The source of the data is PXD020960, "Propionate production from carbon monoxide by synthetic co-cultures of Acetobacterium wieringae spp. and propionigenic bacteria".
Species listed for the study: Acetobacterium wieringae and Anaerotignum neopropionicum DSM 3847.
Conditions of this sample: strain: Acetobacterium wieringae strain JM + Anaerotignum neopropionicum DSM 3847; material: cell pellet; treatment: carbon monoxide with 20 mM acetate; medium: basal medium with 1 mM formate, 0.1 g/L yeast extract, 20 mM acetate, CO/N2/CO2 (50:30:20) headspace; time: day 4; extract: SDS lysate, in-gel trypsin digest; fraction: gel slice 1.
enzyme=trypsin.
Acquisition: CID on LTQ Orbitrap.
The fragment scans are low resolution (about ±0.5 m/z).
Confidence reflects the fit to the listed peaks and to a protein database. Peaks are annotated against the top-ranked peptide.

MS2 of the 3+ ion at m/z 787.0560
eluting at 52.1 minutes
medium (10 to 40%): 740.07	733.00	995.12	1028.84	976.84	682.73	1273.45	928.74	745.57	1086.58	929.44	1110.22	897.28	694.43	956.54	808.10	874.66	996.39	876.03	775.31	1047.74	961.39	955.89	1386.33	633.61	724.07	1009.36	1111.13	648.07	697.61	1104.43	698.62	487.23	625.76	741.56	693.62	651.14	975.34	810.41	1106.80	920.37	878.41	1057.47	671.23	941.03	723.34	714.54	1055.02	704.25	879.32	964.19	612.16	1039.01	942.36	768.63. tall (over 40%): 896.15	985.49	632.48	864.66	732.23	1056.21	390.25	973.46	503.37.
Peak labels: y3 (390.25) | y4 (503.37) | y5 (632.48) | y6 (745.57) | y8 (973.46) | y8 2+ (487.23) | y9 (1086.58) | y10 2+ (625.76) | y11 2+ (682.73) | y12 2+ (732.23) | y14 2+ (810.41) | y15 2+ (874.66) | y16 2+ (955.89) | y18 2+ (1056.21) | b5 (612.16) | b6 (740.07) | b8 (896.15) | b11 (1273.45) | b14 2+ (808.10) | b15 2+ (864.66) | b17 2+ (985.49) | b18 2+ (1028.84) | b8-H2O (878.41) | b6-NH3 or y12-H2O 2+ (723.34) | y5 isotope (633.61) | b8 isotope (897.28)
Peptide: TFEAYQGVVDYINNLELSQR
Confidence: 99%
Also possible: n/a
Molecular formula: C105H159N27O35
Monoisotopic mass: 2358.1492 Da
Precursor mass error: -1.3 ppm
Order not fixed by the main ion series: T1-F2, E3-A4, G7-V8, Q19-R20